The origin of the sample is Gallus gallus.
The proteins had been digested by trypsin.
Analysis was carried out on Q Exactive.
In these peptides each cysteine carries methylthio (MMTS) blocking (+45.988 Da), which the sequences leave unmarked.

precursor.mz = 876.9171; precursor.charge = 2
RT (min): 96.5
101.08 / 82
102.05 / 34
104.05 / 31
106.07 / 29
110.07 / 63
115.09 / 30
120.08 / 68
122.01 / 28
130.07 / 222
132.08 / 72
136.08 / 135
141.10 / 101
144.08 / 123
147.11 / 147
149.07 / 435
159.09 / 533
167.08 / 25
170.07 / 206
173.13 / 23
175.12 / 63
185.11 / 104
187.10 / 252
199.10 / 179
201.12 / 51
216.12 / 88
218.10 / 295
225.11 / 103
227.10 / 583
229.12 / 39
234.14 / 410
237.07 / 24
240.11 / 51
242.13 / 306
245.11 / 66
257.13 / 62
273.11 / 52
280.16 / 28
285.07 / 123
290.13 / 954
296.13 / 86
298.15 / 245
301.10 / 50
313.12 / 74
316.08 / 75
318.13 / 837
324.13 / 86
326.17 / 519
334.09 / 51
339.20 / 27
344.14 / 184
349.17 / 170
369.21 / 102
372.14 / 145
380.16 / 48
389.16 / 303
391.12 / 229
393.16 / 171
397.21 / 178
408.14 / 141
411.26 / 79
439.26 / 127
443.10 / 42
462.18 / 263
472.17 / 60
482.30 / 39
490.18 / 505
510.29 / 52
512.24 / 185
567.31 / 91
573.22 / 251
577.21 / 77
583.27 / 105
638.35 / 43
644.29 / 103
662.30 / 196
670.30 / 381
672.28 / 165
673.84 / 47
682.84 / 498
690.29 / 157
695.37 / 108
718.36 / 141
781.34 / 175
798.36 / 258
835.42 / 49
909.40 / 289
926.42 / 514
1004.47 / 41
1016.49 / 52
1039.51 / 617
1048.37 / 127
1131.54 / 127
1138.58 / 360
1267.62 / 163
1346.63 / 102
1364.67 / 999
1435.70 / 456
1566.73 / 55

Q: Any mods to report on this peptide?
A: No modifications to list.

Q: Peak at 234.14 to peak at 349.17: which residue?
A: It works out to 115.03, which fits aspartate (D) (residue mass 115.03).

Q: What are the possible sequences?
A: {"WMAPEVIQQSAYDSK": 0.99}

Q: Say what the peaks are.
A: 1364.67 -> y12, 290.13 -> a2, 318.13 -> b2, 1039.51 -> y9, 227.10 -> int(PE), 159.09 -> immonium W, 326.17 -> int(PEV), 926.42 -> y8, 682.84 -> y12(2+), 1435.70 -> y13, 234.14 -> y2, 670.30 -> y6, 1138.58 -> y10, 389.16 -> b3, 909.40 -> y8-NH3, 798.36 -> y7, 512.24 -> y4, 397.21 -> int(APEV), 781.34 -> y7-NH3, 349.17 -> y3, 1267.62 -> y11, 147.11 -> y1, 718.36 -> y13(2+), 136.08 -> immonium Y, 439.26 -> int(PEVI), 695.37 -> int(PEVIQQ), 583.27 -> y5, 567.31 -> int(PEVIQ), 257.13 -> int(QQ), 201.12 -> int(EV-CO), 673.84 -> y12-H2O(2+), 229.12 -> int(EV), 104.05 -> immonium M

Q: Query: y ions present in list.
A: y1, y2, y3, y4, y5, y6, y7, y8, y9, y10, y11, y12 and y13.

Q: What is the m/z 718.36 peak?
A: m/z 718.36 is identified as y13(2+), representing the last 13 residues (APEVIQQSAYDSK), charge 2+.

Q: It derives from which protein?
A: Serine/threonine-protein kinase 26 (STK26, A0A8V0YZS2), residues 221 to 235.

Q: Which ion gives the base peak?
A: m/z 1364.67 is due to y12, that is, the last 12 residues (PEVIQQSAYDSK), charge 1+.